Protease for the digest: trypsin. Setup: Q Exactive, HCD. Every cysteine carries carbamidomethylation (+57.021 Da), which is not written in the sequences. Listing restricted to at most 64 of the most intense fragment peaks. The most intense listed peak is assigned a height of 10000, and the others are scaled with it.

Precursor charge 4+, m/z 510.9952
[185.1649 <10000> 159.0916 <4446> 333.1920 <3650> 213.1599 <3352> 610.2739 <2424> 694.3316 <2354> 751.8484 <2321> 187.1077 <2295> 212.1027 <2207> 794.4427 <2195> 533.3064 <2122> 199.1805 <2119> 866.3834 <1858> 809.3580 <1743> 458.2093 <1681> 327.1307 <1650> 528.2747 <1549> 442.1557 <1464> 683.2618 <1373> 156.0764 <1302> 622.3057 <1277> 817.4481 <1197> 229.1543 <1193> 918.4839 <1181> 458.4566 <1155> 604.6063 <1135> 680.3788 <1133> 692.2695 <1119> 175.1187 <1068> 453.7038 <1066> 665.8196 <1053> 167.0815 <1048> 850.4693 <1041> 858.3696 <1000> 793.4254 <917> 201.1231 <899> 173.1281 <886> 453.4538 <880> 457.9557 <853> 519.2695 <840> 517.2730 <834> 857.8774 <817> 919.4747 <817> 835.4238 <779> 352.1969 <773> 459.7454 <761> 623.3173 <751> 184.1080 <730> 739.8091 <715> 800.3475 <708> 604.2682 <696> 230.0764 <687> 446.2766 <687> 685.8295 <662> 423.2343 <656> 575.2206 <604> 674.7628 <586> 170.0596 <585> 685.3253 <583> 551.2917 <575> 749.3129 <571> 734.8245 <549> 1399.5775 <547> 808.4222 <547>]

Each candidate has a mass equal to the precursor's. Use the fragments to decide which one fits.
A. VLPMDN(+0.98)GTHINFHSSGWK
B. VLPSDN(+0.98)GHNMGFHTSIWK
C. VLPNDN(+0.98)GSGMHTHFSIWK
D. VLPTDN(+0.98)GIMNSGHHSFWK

Option C: VLPNDN(+0.98)GSGMHTHFSIWK. The b and y ions that match come to 5 for A, 8 for B, 15 for C and 4 for D.

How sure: firm
Annotated peaks: immonium W (159.0916), internal SI-CO (173.1281), internal PN-CO (184.1080), a2 (185.1649), internal SI (201.1231), internal PN (212.1027), b2 (213.1599), internal ND (230.0764), internal PND (327.1307), y2 (333.1920), internal PNDN(+0.98) (442.1557), y3 (446.2766), y16++++ (457.9557), y16++++ iso1 (458.2093), y16++++ iso2 (458.4566), y7++ (459.7454), y8-H2O++ (519.2695), y8++ (528.2747), y4 (533.3064), y16+++ (610.2739), y10++ (622.3057), y11++ (665.8196), y5 (680.3788), y12-H2O++ (685.3253), y12-H2O++ iso1 (685.8295), y12++ (694.3316), y13++ (751.8484), y14-H2O++ (800.3475), y14++ (809.3580), y15++ (866.3834), y7 (918.4839)